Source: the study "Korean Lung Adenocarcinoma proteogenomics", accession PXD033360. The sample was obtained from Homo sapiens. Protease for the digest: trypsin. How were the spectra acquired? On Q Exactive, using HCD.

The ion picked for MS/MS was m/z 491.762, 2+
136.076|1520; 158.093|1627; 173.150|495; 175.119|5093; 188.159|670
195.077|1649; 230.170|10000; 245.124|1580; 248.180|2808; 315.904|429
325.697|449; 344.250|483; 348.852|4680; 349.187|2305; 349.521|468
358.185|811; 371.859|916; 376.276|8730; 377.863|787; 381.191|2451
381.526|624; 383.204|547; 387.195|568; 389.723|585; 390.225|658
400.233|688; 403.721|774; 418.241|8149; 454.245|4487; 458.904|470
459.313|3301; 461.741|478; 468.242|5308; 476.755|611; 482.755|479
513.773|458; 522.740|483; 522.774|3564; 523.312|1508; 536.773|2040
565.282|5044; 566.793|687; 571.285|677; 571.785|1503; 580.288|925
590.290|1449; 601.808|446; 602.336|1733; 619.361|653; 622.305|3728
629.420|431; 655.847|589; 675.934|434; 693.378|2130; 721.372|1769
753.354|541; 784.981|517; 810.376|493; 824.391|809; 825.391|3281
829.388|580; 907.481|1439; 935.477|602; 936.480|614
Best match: [+229.1629]-YGDGVSR, probability 95%
Modifications: a TMT 6/10/11-plex tag on the N-terminus; Elemental formula: C39[13C]4H68N11[15N]O14; Monoisotopic mass: 981.5082 Da; Protein: Solute carrier family 12 member 4 (SLC12A4, Q9UP95); Protein's organism: Homo sapiens
Explained peaks:
175.119,y1
418.241,y4
590.290,y6
565.282,b3
622.305,b4
721.372,b5
158.093,y1-NH3
245.124,y2-NH3
400.233,y4-H2O
693.378,a5
482.755,p-H2O(2+)
136.076,Imm-Y
230.170,tag ion